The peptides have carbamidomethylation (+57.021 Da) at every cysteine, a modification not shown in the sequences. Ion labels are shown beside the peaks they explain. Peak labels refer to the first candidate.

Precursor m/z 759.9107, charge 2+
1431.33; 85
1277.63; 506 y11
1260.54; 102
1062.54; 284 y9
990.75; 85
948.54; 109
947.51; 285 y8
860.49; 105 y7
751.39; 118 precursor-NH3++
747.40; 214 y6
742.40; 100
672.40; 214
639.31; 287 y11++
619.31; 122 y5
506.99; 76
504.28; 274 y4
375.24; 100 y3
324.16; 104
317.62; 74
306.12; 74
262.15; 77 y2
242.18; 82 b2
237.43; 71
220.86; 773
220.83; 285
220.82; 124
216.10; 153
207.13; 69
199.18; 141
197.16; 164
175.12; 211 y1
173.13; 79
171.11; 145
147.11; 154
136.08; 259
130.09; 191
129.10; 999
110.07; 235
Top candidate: KISQDSIKDELSR - confident, 99%
Mods: none
Molecular formula: C63H111N19O24
Calculated mass: 1517.8049 Da
Mass error: +1.3 ppm
Explained intensity: 35%
Source protein: Exported protein 3 (PF3D7_1024800, Q8IJF6)
Position in protein: 367-379
Taxon: Plasmodium falciparum
Measured neutral mass: 1517.807 Da
Stretches of unproven order: K1-I2, S3-Q4

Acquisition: The specimen is from Plasmodium falciparum 3D7. Conditions of this sample: material: asexual blood-stage parasites (saponin-isolated); genotype: PfCullin-2-cDDHA knock-in (HA-tagged); treatment: bait PfCullin-2-HA; extract: anti-HA immunoprecipitate. Protease used: trypsin. How were the spectra acquired? On Q Exactive HF, using HCD.